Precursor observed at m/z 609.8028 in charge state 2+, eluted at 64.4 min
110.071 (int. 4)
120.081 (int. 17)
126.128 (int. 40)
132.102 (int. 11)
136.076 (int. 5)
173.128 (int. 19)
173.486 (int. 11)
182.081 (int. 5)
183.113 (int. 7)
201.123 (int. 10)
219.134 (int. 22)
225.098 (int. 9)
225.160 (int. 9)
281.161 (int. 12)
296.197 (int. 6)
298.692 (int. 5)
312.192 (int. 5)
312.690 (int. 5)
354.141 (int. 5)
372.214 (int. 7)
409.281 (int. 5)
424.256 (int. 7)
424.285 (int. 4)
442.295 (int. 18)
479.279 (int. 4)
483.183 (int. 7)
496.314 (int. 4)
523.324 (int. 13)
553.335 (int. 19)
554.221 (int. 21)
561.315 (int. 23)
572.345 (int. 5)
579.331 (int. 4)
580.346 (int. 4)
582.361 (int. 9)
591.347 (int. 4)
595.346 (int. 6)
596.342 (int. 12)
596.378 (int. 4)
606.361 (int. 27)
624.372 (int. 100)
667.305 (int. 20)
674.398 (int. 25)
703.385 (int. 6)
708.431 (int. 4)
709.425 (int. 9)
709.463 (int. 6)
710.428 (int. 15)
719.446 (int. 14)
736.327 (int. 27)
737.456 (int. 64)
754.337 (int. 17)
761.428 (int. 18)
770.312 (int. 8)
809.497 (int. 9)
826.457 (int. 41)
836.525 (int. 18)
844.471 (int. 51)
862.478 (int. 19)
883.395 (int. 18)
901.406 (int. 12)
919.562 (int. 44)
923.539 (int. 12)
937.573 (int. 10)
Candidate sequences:
1) SHEEALSFVSL [99%]
PTMs: none | Chemical formula: C54H83N13O19 | Calculated monoisotopic mass: 1217.5928 Da | Cleavages seen: 9 of 10 | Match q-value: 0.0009 | Protein: Tyrosine-protein kinase JAK1 (JAK1, P23458) | Position in protein: 398-408 | Protein's organism: Homo sapiens | Precursor neutral mass: 1217.591 Da | Residues whose order the peaks leave open: S1-H2
Marked peaks:
immonium H 110.071
immonium F 120.081
y1 132.102
y2-H2O 201.123
y2 219.134
b2 225.098
b3 354.141
b4 483.183
b5 554.221
b6 667.305
b7-H2O 736.327
b7 754.337
b8-H2O 883.395
b8 901.406

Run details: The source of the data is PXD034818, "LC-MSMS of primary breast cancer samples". The origin of the sample is Homo sapiens. Experimental condition: material: primary breast tumour tissue; clinical group: breast cancer; treatment: none (no chemotherapy before resection); extract: MHC class I-associated peptides. The spectra come from peptides that were not subjected to protease digestion. Run on Orbitrap Fusion.